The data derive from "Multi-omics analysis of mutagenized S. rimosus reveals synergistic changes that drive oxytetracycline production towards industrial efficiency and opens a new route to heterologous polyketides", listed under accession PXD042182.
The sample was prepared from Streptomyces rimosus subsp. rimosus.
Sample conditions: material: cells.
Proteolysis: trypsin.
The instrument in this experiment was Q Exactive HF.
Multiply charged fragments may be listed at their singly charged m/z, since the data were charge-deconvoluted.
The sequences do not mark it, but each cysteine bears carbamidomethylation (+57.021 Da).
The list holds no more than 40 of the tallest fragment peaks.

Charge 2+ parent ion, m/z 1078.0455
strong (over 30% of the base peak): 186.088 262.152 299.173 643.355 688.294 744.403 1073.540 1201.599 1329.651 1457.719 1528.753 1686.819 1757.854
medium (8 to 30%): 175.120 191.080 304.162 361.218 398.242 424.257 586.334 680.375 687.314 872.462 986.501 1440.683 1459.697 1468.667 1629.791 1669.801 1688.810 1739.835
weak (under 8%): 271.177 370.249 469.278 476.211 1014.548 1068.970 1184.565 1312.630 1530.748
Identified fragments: y_1 175.120 | y_2 262.152 | y_3 361.218 | y_5 586.334 | y_6 643.355 | y_7 744.403 | y_8 872.462 | y_9 986.501 | y_10 1073.540 | y_11 1201.599 | y_12 1329.651 | y_13 1457.719 | y_14 1528.753 | y_15 1629.791 | y_16 1686.819 | y_17 1757.854 | b_2 186.088 | b_3 299.173 | b_4 398.242 | b_5 469.278 | y_11-17 1184.565 | y_12-17 1312.630 | y_13-17 1440.683 | y_16-17 1669.801 | y_17-18 1739.835 | b_8-18 680.375 | a_3 271.177 | a_4 370.249
Proposed sequence: ANLVAGTAQQQSNQTGPQVSR, 0.99
PTMs: none | Precursor mass error: -0.6 ppm | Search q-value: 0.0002 | From protein: histidine kinase (SRIMR7_11475, A0ABY3YXP7) | Protein's organism: Streptomyces rimosus | Residues the ladder does not order: A1-N2, P17-Q18